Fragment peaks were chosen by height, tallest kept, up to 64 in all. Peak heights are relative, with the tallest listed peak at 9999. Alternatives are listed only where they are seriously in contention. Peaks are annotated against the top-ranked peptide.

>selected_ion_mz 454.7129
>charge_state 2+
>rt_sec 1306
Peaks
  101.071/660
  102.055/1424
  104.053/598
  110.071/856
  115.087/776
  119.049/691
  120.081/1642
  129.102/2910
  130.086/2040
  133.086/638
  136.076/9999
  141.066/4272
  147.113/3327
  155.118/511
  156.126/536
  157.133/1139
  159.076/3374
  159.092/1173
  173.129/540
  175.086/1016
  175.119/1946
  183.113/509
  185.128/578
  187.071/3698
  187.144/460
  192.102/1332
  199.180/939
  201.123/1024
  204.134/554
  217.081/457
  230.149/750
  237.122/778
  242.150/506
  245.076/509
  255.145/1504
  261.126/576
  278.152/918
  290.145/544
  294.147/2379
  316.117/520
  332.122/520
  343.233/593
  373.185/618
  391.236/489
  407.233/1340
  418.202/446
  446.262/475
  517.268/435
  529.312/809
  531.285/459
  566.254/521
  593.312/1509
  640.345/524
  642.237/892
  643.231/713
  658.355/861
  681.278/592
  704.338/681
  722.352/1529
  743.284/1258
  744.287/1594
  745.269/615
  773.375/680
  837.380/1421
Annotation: y1 147.113; y2 294.147; y3 407.233; y4 593.312; y5 722.352; y6 837.380; b2 187.071; b3 316.117; y1-H2O 129.102; y1-NH3 130.086; y2-CH4SO 230.149; y3-CH4SO 343.233; y4-CH4SO 529.312; y5-CH4SO 658.355; y5-H2O 704.338; a2 159.076; E immonium 102.055; M immonium 104.053; W immonium 159.092
Ranked matches:
- ADEWLM[+15.9949]K [80%]
- AN[+0.9840]EWLM[+15.9949]K [10%]
Neutral mass: 907.411 Da

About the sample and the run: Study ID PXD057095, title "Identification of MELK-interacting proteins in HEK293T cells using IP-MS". This one is from Homo sapiens. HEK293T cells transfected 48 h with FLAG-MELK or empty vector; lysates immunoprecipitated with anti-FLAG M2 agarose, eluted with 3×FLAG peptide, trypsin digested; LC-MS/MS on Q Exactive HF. The sample: strain: HEK293T; material: cell lysate; extract: anti-FLAG immunoprecipitate, 3×FLAG peptide eluate; time: 48 h after transfection. Cleaved with trypsin. Tandem mass spectra were obtained on Q Exactive HF by means of HCD fragmentation.